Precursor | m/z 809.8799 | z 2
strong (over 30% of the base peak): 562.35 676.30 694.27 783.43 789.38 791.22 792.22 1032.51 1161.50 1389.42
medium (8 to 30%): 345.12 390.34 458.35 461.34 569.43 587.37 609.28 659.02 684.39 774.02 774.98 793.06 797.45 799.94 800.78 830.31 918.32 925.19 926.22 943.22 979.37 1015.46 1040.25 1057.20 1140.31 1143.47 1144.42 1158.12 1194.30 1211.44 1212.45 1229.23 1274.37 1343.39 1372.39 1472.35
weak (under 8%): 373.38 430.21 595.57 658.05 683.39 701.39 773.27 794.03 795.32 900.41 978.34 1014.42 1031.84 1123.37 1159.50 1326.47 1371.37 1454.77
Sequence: TQDLENELNTANEK
Probability correct: 0.99
Modifications: none; Theoretical neutral mass: 1617.7482 Da; Error: -1.8 ppm; Share of listed intensity explained: 58%; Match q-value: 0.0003; Precursor neutral mass: 1617.745 Da
Peak identities: 390.34 y3, 461.34 y4, 562.35 y5, 676.30 y6, 789.38 y7, 918.32 y8, 1032.51 y9, 1161.50 y10, 1274.37 y11, 1389.42 y12, 345.12 b3, 458.35 b4, 587.37 b5, 701.39 b6, 830.31 b7, 943.22 b8, 1057.20 b9, 1343.39 b12, 900.41 y8-H2O, 1014.42 y9-H2O, 1015.46 y9-NH3, 1143.47 y10-H2O, 1144.42 y10-NH3, 683.39 b6-H2O, 684.39 b6-NH3, 1211.44 b11-H2O, 1326.47 b12-NH3, 1454.77 b13-H2O, 430.21 a4, 800.78 precursor-H2O 2+, 1212.45 b11-H2O M+1

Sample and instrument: The biological material was derived from Oryza sativa. Recorded for this sample: material: undifferentiated cultured cells; extract: tryptic digest; fraction: IEF fraction 1. Proteins were digested with trypsin. The instrument in this experiment was LTQ Orbitrap. Fragment masses are of low resolution, good to about 0.5 m/z.